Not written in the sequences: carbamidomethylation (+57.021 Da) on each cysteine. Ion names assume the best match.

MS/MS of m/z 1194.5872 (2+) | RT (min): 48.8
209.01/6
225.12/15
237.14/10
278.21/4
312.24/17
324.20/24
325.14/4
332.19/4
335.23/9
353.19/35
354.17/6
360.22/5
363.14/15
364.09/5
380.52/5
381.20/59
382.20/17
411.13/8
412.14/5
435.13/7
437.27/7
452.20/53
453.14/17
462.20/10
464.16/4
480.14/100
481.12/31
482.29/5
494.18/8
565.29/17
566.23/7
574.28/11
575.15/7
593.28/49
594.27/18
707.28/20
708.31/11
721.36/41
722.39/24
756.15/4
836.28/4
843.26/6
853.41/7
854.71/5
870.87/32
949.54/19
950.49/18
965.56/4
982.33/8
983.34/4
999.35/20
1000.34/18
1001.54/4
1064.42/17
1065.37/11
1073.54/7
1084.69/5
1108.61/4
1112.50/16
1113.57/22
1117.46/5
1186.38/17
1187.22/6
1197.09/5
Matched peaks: 312.24: y2 | 411.13: y3 | 574.28: y4 | 721.36: y5 | 836.28: y6 | 949.54: y7 | 1064.42: y8 | 381.20: b4 | 480.14: b5 | 593.28: b6 | 707.28: b7 | 999.35: b9 | 1112.50: b10 | 363.14: b4-H2O | 462.20: b5-H2O | 853.41: b8-NH3 | 982.33: b9-NH3 | 353.19: a4 | 452.20: a5 | 565.29: a6 | 1186.38: prec-NH3 2+ | 364.09: b4-H2O isotope | 382.20: b4 isotope | 481.12: b5 isotope | 594.27: b6 isotope | 708.31: b7 isotope | 722.39: y5 isotope | 983.34: b9-NH3 isotope | 1065.37: y8 isotope
Top hit: GVSHVINYELPDDLDFYVHR
ID confidence: very strong, 99%
Theoretical neutral mass: 2387.1546 Da
Mass error: +2.2 ppm
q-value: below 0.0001
Protein: DEAD-box ATP-dependent RNA helicase CshB (cshB, P54475)
Protein positions: 313-332
Organism: Bacillus subtilis
Precursor neutral mass: 2387.160 Da

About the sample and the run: Material from Bacillus subtilis subsp. subtilis NCIB 3610 = ATCC 6051 = DSM 10 was analysed. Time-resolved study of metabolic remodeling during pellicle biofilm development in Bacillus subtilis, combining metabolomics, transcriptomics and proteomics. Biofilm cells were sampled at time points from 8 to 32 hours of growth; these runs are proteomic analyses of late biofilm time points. The sample: strain: NCIB 3610; material: pellicle biofilm cells; time: 28 h. Digestion enzyme: trypsin. Fragmentation used: HCD. MS2 resolution: low (0.5 m/z tolerance).